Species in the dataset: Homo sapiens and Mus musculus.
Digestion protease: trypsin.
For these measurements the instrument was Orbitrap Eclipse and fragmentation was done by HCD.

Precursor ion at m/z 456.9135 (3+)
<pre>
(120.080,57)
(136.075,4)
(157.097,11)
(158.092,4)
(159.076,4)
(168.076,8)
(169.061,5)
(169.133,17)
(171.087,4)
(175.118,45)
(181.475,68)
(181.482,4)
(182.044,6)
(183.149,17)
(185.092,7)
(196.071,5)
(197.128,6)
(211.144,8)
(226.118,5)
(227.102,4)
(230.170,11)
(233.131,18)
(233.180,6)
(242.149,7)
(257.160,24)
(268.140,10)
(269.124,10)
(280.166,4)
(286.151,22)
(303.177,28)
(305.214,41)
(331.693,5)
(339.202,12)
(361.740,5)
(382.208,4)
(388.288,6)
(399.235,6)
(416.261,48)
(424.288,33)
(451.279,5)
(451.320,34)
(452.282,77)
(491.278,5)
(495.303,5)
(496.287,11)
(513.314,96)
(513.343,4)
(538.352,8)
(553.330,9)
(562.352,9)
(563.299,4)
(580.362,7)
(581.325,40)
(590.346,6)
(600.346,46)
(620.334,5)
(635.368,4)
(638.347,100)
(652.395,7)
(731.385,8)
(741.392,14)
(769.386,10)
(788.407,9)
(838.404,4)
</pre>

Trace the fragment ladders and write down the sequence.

Since the precursor at m/z 456.9135 has charge 3+, its neutral mass is 1367.719 Da.

y series, read from the C-terminus, starting from water plus a proton (19.018):
y1 175.118: +156.100 = R
y2 303.177: +128.059 = Q
y3 416.261: +113.084 = L/I
y4 513.314: +97.053 = P
y5 600.346: +87.032 = S
y6 731.385: +131.039 = M
y7 788.407: +57.022 = G
Interval from the last y ion to the full peptide (MH+): 580.32 = maybe E + F, after taking off the terminal +304.21; order not shown

b series, read from the N-terminus, beginning at a proton (1.007):
b1 452.282: +451.275 = F with the terminal +304.21
b2 581.325: +129.043 = E
b3 638.347: +57.022 = G
b4 769.386: +131.039 = M

Sequence matched: [TMTpro]-FEGMSPLQR (theoretical mass 1367.719 Da). These steps cannot tell L from I.

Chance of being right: 99%
Interpreted peaks: 175.118 y_1 | 303.177 y_2 | 416.261 y_3 | 513.314 y_4 | 257.160 y_4++ | 600.346 y_5 | 731.385 y_6 | 788.407 y_7 | 452.282 b_1 | 581.325 b_2 | 638.347 b_3 | 769.386 b_4 | 158.092 y_1-NH3 | 286.151 y_2-NH3 | 399.235 y_3-NH3 | 495.303 y_4-H2O | 496.287 y_4-NH3 | 620.334 b_3-H2O | 838.404 b_5-H2O | 424.288 a_1 | 553.330 a_2 | 741.392 a_4 | 157.097 SP-CO internal | 183.149 PL-CO internal | 185.092 SP internal | 211.144 PL internal | 242.149 LQ internal | 339.202 PLQ internal | 120.080 imm F | 305.214 intact tag